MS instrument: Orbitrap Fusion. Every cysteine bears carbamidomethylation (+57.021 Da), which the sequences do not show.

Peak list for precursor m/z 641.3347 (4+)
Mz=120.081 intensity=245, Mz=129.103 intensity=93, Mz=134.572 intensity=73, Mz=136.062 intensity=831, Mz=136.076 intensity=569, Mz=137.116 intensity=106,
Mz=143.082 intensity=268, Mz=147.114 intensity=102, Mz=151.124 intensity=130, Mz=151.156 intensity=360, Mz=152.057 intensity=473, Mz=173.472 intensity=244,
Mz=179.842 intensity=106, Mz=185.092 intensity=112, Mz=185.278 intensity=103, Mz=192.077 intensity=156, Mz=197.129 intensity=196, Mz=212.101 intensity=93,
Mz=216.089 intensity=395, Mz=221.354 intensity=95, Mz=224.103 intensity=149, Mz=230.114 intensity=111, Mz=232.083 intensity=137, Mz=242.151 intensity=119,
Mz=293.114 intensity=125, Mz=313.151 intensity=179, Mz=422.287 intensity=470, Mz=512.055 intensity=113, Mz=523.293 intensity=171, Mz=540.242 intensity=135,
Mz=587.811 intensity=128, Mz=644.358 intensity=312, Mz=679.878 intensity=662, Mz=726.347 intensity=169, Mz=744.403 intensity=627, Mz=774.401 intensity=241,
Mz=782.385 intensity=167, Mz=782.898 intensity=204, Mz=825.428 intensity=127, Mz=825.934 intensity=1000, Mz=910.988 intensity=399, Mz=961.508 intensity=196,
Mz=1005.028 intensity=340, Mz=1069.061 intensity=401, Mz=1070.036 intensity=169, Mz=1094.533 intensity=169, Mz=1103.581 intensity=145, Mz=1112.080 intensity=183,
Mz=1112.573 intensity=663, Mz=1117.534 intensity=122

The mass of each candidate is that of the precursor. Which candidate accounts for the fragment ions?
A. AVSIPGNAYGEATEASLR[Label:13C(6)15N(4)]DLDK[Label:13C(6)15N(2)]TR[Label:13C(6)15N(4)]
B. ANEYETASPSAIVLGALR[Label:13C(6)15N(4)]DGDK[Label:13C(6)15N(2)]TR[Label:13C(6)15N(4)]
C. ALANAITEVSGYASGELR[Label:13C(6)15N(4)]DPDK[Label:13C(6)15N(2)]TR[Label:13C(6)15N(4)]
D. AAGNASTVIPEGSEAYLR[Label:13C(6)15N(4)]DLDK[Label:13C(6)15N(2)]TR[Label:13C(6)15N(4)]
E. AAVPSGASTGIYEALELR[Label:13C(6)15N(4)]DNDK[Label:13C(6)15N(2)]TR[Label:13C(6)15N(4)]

Choose E, AAVPSGASTGIYEALELR[Label:13C(6)15N(4)]DNDK[Label:13C(6)15N(2)]TR[Label:13C(6)15N(4)].

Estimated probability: 0.99
Peak assignments: y3 +K[Label:13C(6)15N(2)]TR[Label:13C(6)15N(4)] at 422.287, y8^2+ at 523.293, y9^2+ +E at 587.811, y10^2+ +L at 644.358, y11^2+ +A at 679.878, y12^2+ +E at 744.403, y13^2+ +Y at 825.934, y15^2+ +GI at 910.988, y16^2+ +T at 961.508, y17^2+ +S at 1005.028, y19^2+ +GA at 1069.061, y20^2+ +S at 1112.573, y21^3+ +P at 774.401, b2 +AA at 143.082, b3 +V at 242.151, internal PS at 185.092, internal VP at 197.129, internal YE at 293.114, internal PSGA at 313.151, imm(Y) at 136.076